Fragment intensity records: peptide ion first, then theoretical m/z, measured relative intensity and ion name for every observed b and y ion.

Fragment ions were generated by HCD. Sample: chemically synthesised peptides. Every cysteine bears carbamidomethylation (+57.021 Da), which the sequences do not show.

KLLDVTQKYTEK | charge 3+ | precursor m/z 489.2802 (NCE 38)
147.11 65 y1
242.19 13 b2
276.16 31 y2
334.68 3 y5²⁺
355.27 17 b3
377.20 68 y3
449.24 18 y7²⁺
470.30 43 b4
498.77 14 y8²⁺
540.27 100 y4
556.29 14 y9²⁺
569.37 29 b5
612.83 13 y10²⁺
668.36 69 y5
669.37 22 y11²⁺
670.41 7 b6
796.42 29 y6
798.47 7 b7
897.47 59 y7
926.57 2 b8
996.54 16 y8
1111.56 32 y9
1224.65 4 y10

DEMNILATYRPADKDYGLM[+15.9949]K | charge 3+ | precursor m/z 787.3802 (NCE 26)
147.11 2 y1
147.58 1 y2²⁺
245.08 36 b2
294.15 2 y2
376.12 9 b3
435.72 1 y7²⁺
464.25 1 y4
490.16 22 b4
577.28 1 y10²⁺
603.24 19 b5
627.32 7 y5
655.33 3 y11²⁺
688.34 3 b12²⁺
716.33 4 b6
736.86 7 y12²⁺
742.34 2 y6
787.39 100 y13²⁺
822.91 49 y14²⁺
870.44 8 y7
879.45 76 y15²⁺
935.99 17 y16²⁺
993.01 26 y17²⁺
1058.53 14 y18²⁺
1153.56 3 y10

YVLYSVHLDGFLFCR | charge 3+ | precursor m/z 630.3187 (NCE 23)
175.12 1 y1
263.14 26 b2
335.15 1 y2
376.22 4 b3
482.22 2 y3
582.78 4 y9²⁺
595.30 1 y4
632.32 2 y10²⁺
675.83 7 y11²⁺
742.37 1 y5
757.37 24 y12²⁺
799.39 2 y6
813.91 100 y13²⁺
863.44 7 y14²⁺
914.42 3 y7
1027.50 2 y8
1164.56 1 y9
1294.65 1 b11